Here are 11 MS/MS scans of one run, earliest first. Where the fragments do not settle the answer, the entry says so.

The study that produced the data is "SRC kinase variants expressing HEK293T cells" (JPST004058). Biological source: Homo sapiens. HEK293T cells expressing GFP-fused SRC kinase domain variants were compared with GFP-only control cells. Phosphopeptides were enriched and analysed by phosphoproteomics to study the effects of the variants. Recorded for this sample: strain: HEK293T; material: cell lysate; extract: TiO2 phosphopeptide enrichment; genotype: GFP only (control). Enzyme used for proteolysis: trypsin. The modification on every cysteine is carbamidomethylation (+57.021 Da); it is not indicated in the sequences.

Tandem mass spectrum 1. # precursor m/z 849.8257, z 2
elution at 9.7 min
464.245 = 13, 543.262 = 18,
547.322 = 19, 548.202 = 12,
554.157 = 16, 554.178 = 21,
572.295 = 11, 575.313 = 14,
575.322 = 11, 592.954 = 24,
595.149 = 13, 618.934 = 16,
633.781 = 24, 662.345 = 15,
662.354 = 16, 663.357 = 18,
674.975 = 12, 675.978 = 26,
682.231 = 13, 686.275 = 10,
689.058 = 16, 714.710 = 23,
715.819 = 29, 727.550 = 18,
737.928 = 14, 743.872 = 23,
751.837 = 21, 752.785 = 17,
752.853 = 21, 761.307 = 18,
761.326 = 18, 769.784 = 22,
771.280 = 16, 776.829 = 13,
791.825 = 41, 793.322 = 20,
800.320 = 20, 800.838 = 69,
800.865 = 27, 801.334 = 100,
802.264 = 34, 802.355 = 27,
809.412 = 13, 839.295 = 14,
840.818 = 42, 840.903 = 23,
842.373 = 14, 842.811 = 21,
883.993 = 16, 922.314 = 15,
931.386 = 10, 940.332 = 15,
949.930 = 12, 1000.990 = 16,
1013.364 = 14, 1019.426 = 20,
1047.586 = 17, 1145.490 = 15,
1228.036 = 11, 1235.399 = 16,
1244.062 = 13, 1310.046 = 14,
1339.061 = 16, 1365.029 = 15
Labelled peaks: 464.245 -> y4 | 662.345 -> y6 | 1145.490 -> y11 | 554.157 -> b4 | 682.231 -> b6 | 1235.399 -> b11 | 800.838 -> prec-H3PO4²⁺ | 840.818 -> prec-H2O²⁺ | 801.334 -> prec-H3PO4²⁺ 13C
Proposed peptides:
1. RDS(ph)DAGSST(ph)PTTSTR, 40%
2. RDS(ph)DAGSS(ph)TPTTSTR, 25%
3. RDS(ph)DAGS(ph)STPTTSTR, 15%

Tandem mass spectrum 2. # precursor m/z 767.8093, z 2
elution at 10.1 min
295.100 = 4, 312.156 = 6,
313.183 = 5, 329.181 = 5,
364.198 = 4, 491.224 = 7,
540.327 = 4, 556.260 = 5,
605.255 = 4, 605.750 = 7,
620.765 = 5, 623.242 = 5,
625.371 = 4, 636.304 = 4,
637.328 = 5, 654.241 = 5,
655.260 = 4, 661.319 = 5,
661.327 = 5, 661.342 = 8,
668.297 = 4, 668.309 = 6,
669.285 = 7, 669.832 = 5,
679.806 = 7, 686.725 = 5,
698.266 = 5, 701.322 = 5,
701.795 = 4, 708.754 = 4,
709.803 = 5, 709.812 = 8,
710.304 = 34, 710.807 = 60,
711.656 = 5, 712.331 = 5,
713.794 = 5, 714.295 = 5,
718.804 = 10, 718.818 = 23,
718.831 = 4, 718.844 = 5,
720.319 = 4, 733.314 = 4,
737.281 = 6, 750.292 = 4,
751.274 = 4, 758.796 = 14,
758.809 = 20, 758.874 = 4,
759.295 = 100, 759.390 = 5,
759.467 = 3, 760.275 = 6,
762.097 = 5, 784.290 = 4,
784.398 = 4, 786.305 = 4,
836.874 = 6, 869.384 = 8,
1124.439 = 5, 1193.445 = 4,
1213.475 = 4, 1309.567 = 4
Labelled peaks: 636.304 -> y5 | 654.241 -> y10²⁺ | 329.181 -> b3 | 1124.439 -> b9 | 313.183 -> y3-H3PO4 | 605.255 -> y10-H3PO4²⁺ | 312.156 -> b3-NH3 | 714.295 -> b6-H2O | 1193.445 -> b10-H3PO4 | 718.818 -> prec-H3PO4²⁺ | 758.796 -> prec-H2O²⁺ | 759.295 -> prec-NH3²⁺
Proposed peptides:
1. QVTCENS(ph)PKS(ph)PK, 85%
Mods: phosphorylation on S7 and phosphorylation on S10 | Order taken from the database: Q1-V2, C4-S7, P8-K9, S10-K12

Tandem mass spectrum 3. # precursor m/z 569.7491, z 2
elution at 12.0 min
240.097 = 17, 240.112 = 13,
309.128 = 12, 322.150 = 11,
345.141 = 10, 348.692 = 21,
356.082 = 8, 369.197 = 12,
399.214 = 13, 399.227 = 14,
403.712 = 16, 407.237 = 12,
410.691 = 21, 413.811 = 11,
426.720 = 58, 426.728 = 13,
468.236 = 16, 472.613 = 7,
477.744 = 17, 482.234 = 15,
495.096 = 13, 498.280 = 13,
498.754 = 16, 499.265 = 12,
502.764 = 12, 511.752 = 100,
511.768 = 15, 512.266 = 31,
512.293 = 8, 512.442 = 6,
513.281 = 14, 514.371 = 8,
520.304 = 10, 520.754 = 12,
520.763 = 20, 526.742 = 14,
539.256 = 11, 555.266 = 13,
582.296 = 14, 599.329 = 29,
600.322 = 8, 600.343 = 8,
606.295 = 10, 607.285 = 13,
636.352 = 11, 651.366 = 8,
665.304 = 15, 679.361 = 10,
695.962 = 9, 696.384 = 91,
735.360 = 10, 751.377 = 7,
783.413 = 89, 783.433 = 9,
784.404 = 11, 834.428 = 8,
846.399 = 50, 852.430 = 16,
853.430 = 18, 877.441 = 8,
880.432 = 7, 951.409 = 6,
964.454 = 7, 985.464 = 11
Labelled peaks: 399.214 -> y3 | 512.293 -> y4 | 599.329 -> y5 | 696.384 -> y6 | 348.692 -> y6²⁺ | 783.413 -> y7 | 356.082 -> b3 | 582.296 -> y5-NH3 | 679.361 -> y6-NH3 | 852.430 -> y8-H3PO4 | 426.720 -> y8-H3PO4²⁺ | 345.141 -> b4-H3PO4 | 520.763 -> prec-H3PO4²⁺
Proposed peptides:
1. STS(ph)SPSLHSR, 85%
2. STSS(ph)PSLHSR, 10%
Mods: phosphorylation on S3 | Order taken from the database: S1-S3, H8-R10

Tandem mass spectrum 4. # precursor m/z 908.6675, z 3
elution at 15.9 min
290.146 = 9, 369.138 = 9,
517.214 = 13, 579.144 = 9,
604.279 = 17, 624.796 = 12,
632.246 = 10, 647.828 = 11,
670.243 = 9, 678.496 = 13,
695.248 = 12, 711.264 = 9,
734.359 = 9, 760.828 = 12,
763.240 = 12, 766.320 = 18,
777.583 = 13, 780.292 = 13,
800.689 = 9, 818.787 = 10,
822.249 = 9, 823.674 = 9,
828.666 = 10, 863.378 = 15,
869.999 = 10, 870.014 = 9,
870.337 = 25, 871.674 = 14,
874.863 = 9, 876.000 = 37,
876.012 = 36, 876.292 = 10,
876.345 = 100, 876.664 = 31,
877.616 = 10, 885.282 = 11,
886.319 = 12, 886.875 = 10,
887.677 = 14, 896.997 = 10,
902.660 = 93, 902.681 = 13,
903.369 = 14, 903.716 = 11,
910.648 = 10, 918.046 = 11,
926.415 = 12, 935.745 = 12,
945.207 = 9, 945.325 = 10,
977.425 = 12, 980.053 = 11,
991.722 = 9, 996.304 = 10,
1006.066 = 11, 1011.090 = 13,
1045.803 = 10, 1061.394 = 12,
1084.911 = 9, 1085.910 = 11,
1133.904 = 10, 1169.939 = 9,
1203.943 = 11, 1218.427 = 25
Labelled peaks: 290.146 -> y2 | 863.378 -> y7 | 886.319 -> y14²⁺ | 1133.904 -> y19²⁺ | 1084.911 -> y19-H3PO4²⁺ | 369.138 -> b4-H2O | 876.012 -> prec-H3PO4³⁺ | 902.660 -> prec-H2O³⁺ | 876.345 -> prec-H3PO4³⁺ 13C
Proposed peptides:
1. EGEAAGGDHETES(ph)TS(ph)DKETDIDDR, 20%
2. EGEAAGGDHET(ph)ESTS(ph)DKETDIDDR, 10%
3. EGEAAGGDHETEST(ph)S(ph)DKETDIDDR, 10%
4. EGEAAGGDHET(ph)ES(ph)TSDKETDIDDR, 5%

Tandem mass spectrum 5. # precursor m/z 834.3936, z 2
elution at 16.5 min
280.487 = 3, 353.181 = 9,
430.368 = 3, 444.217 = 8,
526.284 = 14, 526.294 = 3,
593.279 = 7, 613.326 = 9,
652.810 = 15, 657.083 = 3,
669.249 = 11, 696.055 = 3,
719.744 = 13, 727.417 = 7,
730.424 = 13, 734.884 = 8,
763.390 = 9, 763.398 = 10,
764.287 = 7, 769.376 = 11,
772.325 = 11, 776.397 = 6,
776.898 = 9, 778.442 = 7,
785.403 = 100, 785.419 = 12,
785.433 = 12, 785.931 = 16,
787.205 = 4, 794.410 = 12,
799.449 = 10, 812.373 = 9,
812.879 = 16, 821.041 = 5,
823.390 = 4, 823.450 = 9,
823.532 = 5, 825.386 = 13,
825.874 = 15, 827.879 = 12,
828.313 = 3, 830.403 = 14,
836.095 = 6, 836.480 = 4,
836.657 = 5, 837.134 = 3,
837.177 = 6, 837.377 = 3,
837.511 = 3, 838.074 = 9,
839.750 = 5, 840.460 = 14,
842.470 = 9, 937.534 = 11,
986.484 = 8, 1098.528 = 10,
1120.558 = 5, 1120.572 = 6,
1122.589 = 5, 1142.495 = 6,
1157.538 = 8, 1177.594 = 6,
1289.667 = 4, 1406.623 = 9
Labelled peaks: 828.313 -> y7 | 1142.495 -> y10 | 526.284 -> b5 | 613.326 -> b6 | 840.460 -> b8 | 1406.623 -> b13 | 734.884 -> y14-H3PO4²⁺ | 1120.572 -> b11-H3PO4 | 785.403 -> prec-H3PO4²⁺ | 825.386 -> prec-H2O²⁺ | 825.874 -> prec-NH3²⁺ | 444.217 -> internal-ESAR
Proposed peptides:
1. TPVVESARPNS(ph)TSSR, 55%
2. TPVVESARPNSTS(ph)SR, 20%
3. TPVVESARPNSTSS(ph)R, 10%
4. TPVVESARPNST(ph)SSR, 5%

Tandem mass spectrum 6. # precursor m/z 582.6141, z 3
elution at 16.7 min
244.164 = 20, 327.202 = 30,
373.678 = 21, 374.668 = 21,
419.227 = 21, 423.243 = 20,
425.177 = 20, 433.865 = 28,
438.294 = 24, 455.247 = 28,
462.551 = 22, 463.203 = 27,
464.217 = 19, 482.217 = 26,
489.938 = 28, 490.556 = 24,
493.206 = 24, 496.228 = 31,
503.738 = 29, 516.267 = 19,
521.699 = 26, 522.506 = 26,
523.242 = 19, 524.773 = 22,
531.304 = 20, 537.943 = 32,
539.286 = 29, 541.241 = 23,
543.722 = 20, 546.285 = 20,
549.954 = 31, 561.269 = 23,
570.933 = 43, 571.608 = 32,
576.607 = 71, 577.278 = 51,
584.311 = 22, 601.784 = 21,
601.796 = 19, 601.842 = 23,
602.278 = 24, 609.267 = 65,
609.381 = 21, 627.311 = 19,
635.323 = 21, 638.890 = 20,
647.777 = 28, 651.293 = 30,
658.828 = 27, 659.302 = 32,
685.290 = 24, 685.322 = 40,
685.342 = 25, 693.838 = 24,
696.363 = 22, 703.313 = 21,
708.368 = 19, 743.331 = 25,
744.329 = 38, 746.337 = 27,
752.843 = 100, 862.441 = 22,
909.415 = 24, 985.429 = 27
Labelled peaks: 244.164 -> y2 | 425.177 -> y3 | 609.267 -> y5 | 746.337 -> y6 | 601.784 -> y10²⁺ | 752.843 -> y13²⁺ | 327.202 -> y3-H3PO4 | 985.429 -> y8-NH3 | 493.206 -> y8-NH3²⁺ | 744.329 -> y13-NH3²⁺ | 627.311 -> b6-H2O | 743.331 -> b13-NH3²⁺ | 549.954 -> prec-H3PO4³⁺ | 576.607 -> prec-H2O³⁺
Proposed peptides:
1. QLTSNTVQQHPST(ph)PK, 80%
2. QLTSNTVQQHPS(ph)TPK, 10%

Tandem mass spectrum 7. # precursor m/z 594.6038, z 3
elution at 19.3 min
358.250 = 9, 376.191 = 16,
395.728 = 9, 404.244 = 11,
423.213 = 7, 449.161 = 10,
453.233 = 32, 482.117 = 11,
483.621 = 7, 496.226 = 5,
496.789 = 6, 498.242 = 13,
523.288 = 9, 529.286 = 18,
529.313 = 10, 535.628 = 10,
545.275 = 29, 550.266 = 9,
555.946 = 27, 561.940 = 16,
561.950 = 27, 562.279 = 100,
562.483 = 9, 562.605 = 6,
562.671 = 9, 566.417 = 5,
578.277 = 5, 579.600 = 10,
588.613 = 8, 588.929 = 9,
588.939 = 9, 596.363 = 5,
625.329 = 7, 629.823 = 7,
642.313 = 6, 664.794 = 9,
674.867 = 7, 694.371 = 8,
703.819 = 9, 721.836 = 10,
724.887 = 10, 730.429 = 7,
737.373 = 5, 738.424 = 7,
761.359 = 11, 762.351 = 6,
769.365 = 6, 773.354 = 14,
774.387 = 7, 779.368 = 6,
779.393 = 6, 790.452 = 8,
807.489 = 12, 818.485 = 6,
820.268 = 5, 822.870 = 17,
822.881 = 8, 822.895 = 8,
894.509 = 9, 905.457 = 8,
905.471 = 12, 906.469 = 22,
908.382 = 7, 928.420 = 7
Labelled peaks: 737.373 -> y6 | 905.457 -> y8 | 453.233 -> y8²⁺ | 545.275 -> y10²⁺ | 822.870 -> y15²⁺ | 807.489 -> y8-H3PO4 | 404.244 -> y8-H3PO4²⁺ | 894.509 -> y9-H3PO4 | 779.368 -> b8-H3PO4 | 769.365 -> b15-H3PO4²⁺ | 561.950 -> prec-H3PO4³⁺ | 588.929 -> prec-NH3³⁺
Proposed peptides:
1. HTTSVS(ph)PSPAGRS(ph)PLK, 60%
2. HTTS(ph)VSPSPAGRS(ph)PLK, 15%
3. HT(ph)TSVSPSPAGRS(ph)PLK, 10%

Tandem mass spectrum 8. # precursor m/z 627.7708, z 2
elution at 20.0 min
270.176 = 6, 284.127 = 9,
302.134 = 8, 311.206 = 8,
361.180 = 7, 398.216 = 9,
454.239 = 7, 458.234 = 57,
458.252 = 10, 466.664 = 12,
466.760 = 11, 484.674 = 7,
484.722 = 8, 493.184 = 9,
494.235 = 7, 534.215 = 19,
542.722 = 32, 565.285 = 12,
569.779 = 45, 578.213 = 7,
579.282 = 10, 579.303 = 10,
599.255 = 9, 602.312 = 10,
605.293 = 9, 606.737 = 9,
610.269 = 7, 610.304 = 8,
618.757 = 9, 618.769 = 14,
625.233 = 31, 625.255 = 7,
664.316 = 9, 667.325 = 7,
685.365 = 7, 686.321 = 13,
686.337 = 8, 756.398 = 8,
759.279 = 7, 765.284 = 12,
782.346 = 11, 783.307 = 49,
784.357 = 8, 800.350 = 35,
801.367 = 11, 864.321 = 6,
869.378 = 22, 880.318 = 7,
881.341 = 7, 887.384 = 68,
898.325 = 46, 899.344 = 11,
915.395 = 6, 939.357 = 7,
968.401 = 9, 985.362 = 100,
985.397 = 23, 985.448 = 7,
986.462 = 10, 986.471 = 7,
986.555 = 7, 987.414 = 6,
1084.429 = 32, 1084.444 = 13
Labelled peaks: 361.180 -> y3 | 458.234 -> y4 | 625.233 -> y5 | 783.307 -> y7 | 898.325 -> y8 | 985.362 -> y9 | 493.184 -> y9²⁺ | 1084.429 -> y10 | 542.722 -> y10²⁺ | 599.255 -> y11²⁺ | 270.176 -> b3 | 765.284 -> y7-H2O | 800.350 -> y8-H3PO4 | 880.318 -> y8-H2O | 887.384 -> y9-H3PO4 | 484.674 -> y9-NH3²⁺ | 986.462 -> y10-H3PO4 | 534.215 -> y10-NH3²⁺ | 618.769 -> prec-H2O²⁺ | 302.134 -> internal-VSD
Proposed peptides:
1. GLVSDGTS(ph)PGER, 99%
Mods: phosphorylation on S8 | Order taken from the database: G6-T7, G10-R12

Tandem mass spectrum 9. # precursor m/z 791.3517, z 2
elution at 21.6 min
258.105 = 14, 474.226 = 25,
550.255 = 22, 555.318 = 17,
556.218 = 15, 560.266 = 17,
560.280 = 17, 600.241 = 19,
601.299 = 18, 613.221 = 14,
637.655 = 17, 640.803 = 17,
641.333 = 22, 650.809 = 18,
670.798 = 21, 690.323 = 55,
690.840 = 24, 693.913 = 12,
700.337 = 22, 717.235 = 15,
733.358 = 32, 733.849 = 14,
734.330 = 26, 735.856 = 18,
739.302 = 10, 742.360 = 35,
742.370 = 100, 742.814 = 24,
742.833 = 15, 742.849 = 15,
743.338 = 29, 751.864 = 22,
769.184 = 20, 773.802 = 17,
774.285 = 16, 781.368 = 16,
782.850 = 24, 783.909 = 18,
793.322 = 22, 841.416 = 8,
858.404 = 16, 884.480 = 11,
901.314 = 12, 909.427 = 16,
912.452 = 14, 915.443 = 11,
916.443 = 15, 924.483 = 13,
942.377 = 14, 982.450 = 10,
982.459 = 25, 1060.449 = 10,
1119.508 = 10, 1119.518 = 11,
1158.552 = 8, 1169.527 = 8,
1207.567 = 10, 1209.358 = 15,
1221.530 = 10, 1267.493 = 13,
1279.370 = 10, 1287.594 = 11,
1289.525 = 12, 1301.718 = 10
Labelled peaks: 982.459 -> y10 | 1119.518 -> y11 | 560.266 -> y11²⁺ | 690.323 -> y13²⁺ | 600.241 -> b5 | 1267.493 -> b12 | 884.480 -> y10-H3PO4 | 641.333 -> y13-H3PO4²⁺ | 1169.527 -> b12-H3PO4 | 742.360 -> prec-H3PO4²⁺
Proposed peptides:
1. SDPYHATSGALS(ph)PAK, 35%
2. SDPYHATS(ph)GALSPAK, 30%
3. SDPYHAT(ph)SGALSPAK, 25%

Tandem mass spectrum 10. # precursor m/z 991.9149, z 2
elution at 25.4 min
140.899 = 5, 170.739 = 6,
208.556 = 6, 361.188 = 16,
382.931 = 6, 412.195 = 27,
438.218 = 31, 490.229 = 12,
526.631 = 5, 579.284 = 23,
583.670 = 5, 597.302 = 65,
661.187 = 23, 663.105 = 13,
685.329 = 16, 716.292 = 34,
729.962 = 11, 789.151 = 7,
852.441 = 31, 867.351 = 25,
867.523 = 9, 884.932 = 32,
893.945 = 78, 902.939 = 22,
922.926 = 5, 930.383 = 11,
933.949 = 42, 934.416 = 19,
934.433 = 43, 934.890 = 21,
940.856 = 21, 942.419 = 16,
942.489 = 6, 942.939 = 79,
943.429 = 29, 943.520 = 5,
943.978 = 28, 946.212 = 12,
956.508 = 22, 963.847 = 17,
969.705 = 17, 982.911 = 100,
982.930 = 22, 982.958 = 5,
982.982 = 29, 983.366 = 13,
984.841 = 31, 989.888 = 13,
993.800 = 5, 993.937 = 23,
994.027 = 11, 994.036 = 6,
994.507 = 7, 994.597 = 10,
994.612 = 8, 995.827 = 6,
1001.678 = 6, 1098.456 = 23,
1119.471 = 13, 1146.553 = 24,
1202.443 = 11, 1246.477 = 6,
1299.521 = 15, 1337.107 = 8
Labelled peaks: 361.188 -> y3 | 490.229 -> y4 | 597.302 -> b5 | 579.284 -> b5-H2O | 930.383 -> b8-H3PO4 | 1098.456 -> b10-H3PO4 | 867.351 -> b15-H2O²⁺ | 942.939 -> prec-H3PO4²⁺ | 982.911 -> prec-H2O²⁺
Proposed peptides:
1. ERVPDS(ph)PS(ph)PAPSLEEGR, 65%
2. ERVPDS(ph)PSPAPS(ph)LEEGR, 10%
3. ERVPDSPS(ph)PAPS(ph)LEEGR, 10%

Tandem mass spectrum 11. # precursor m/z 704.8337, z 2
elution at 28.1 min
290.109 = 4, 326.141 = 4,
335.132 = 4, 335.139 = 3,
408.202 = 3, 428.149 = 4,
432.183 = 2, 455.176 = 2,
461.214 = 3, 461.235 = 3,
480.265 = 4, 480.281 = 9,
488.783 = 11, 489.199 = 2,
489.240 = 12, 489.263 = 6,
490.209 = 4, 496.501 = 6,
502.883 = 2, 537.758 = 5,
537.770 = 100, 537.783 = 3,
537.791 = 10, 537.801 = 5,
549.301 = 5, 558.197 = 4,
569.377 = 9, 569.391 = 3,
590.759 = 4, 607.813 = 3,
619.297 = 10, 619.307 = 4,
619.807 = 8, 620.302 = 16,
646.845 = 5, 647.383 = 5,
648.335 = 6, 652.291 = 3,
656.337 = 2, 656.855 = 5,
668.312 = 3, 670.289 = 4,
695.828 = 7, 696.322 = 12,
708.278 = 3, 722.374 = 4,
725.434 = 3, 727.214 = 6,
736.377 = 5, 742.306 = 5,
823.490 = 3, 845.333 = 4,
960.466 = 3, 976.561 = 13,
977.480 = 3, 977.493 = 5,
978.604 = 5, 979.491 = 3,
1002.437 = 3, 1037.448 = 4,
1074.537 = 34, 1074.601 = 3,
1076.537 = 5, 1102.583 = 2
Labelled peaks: 569.377 -> y5 | 736.377 -> y6 | 977.480 -> y9 | 489.240 -> y9²⁺ | 1074.537 -> y10 | 537.770 -> y10²⁺ | 619.307 -> y11²⁺ | 335.132 -> b3 | 432.183 -> b4 | 725.434 -> y7-H3PO4 | 960.466 -> y9-NH3 | 976.561 -> y10-H3PO4 | 488.783 -> y10-H3PO4²⁺ | 742.306 -> b8-H3PO4 | 695.828 -> prec-H2O²⁺ | 696.322 -> prec-NH3²⁺
Proposed peptides:
1. GNYPGPSS(ph)PVVVR, 95%
Mods: phosphorylation on S8 | Order taken from the database: G1-N2, G5-S7, P9-R13